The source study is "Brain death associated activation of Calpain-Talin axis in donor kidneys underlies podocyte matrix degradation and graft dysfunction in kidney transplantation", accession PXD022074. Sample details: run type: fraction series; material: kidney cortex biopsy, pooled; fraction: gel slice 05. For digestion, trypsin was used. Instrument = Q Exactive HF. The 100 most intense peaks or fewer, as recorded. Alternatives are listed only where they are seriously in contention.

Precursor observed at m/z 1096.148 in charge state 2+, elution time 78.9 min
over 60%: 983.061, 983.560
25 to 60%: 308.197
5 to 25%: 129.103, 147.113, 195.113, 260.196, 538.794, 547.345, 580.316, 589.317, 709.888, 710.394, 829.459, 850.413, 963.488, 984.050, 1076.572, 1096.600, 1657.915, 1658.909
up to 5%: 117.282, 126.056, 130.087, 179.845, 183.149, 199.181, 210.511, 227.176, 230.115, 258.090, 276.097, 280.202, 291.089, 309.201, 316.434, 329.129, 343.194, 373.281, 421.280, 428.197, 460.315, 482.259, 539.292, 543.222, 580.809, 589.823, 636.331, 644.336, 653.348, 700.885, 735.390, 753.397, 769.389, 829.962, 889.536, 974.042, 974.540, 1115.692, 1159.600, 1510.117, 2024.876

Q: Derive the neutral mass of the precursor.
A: The expression (m/z − 1.00728) × 2 evaluates to 2190.281 Da.

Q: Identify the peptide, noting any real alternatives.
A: LLPPLPC[+57.0215]AVDLLTQLSSILK (99%)

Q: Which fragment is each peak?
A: 129.103 y1-H2O, 130.087 y1-NH3, 147.113 y1, 195.113 int(PP), 199.181 a2, 227.176 b2, 230.115 int(TQ), 258.090 int(PC[+57.0215]), 260.196 y2, 308.197 int(LPP), 309.201 int(LPP) isotope, 329.129 int(PC[+57.0215]A), 343.194 int(LTQ), 373.281 y3, 421.280 b4, 428.197 int(PC[+57.0215]AV), 460.315 y4, 543.222 int(PC[+57.0215]AVD), 547.345 y5, 829.459 y15++, 829.962 y15++ isotope, 889.536 y8, 974.042 y18-H2O++, 974.540 y18-H2O++ isotope, 983.061 y18++, 983.560 y18++ isotope, 1076.572 b10, 1115.692 y10, 1657.915 y15, 1658.909 y15 isotope

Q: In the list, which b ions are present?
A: b2, b4 and b10.

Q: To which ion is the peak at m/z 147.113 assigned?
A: m/z 147.113, ion y1, the last residue (K), charge 1+.